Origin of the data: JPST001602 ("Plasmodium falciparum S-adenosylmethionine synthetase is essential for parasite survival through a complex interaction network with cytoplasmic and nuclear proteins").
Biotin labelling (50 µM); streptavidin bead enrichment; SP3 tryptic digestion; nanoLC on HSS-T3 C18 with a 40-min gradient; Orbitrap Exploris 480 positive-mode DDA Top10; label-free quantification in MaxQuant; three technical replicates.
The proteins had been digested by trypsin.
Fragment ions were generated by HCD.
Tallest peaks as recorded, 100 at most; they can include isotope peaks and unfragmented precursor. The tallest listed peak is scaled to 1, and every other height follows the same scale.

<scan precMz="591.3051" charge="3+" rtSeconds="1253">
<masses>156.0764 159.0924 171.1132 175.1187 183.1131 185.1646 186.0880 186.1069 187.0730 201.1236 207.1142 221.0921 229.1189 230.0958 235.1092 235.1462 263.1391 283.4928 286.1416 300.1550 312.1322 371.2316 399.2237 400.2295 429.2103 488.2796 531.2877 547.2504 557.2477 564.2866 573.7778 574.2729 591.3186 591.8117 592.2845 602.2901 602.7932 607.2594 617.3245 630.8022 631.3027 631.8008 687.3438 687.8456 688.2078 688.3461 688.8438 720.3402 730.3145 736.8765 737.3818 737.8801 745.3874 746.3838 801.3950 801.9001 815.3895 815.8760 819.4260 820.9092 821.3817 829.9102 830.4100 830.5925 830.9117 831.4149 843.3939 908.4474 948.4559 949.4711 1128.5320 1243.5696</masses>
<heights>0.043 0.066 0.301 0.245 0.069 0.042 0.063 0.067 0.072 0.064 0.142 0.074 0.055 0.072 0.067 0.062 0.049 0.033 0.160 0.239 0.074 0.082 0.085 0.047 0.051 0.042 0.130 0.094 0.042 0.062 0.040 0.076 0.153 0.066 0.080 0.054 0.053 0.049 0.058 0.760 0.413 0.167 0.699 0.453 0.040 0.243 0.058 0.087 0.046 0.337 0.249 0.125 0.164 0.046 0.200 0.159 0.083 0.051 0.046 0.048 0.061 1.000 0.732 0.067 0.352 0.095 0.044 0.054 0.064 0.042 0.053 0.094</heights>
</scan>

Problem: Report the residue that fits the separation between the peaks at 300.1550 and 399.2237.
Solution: The two peaks differ by 99.0687; this matches valine (V), residue mass 99.0684.

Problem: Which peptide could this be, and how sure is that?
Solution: IGEVIGGSQREDNLER 99%

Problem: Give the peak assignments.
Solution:
175.1187  y1
531.2877  y4
573.7778  y9++
602.2901  y10++
630.8022  y11++
687.3438  y12++
736.8765  y13++
801.3950  y14++
829.9102  y15++
171.1132  b2
300.1550  b3
399.2237  b4
1128.5320  y9-H2O
1243.5696  y11-NH3
820.9092  y15-H2O++
371.2316  a4
187.0730  GE internal
201.1236  EV-CO internal
229.1189  EV internal
286.1416  GEV internal
400.2295  b4 iso1
602.7932  y10++ iso1
631.3027  y11++ iso1
631.8008  y11++ iso2
687.8456  y12++ iso1
688.3461  y12++ iso2
688.8438  y12++ iso3
737.3818  y13++ iso1
737.8801  y13++ iso2
801.9001  y14++ iso1
830.4100  y15++ iso1
830.9117  y15++ iso2
831.4149  y15++ iso3